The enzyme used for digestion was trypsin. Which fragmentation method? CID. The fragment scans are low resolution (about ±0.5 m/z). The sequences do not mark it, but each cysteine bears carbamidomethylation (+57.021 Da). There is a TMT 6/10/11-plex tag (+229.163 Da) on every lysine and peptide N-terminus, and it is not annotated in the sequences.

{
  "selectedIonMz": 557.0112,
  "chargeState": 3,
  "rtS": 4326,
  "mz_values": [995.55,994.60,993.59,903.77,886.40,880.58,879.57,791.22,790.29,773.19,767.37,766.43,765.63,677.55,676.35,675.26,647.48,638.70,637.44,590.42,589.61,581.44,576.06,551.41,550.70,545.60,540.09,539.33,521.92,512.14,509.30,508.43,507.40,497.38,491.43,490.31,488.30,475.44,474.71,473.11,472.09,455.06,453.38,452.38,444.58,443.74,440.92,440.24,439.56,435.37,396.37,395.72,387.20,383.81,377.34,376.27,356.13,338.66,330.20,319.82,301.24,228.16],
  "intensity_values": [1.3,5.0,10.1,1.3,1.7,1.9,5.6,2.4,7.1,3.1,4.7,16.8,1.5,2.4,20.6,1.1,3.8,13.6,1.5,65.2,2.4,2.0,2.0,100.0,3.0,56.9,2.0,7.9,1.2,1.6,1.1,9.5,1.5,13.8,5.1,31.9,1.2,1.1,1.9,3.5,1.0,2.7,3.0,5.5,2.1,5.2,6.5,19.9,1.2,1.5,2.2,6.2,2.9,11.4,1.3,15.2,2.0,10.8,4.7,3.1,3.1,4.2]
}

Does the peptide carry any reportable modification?
No, there is none to report.

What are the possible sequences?
PLVVQLNWNK
Confidence: very high, 99%

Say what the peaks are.
| m/z | ion |
|---|---|
| 338.66 | y(3)^2+ |
| 376.27 | y(1) |
| 377.34 | y(1) isotope |
| 383.81 | b(5)^2+ |
| 395.72 | y(4)^2+ |
| 440.24 | b(2) |
| 452.38 | y(5)^2+ |
| 490.31 | y(2) |
| 491.43 | y(2) isotope |
| 497.38 | b(7)^2+ |
| 539.33 | b(3) |
| 590.42 | b(8)^2+ |
| 647.48 | b(9)^2+ |
| 676.35 | y(3) |
| 766.43 | b(5) |
| 767.37 | b(5) isotope |
| 790.29 | y(4) |
| 791.22 | y(4) isotope |
| 879.57 | b(6) |
| 880.58 | b(6) isotope |
| 993.59 | b(7) |
| 994.60 | b(7) isotope |

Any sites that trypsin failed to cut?
The peptide contains none.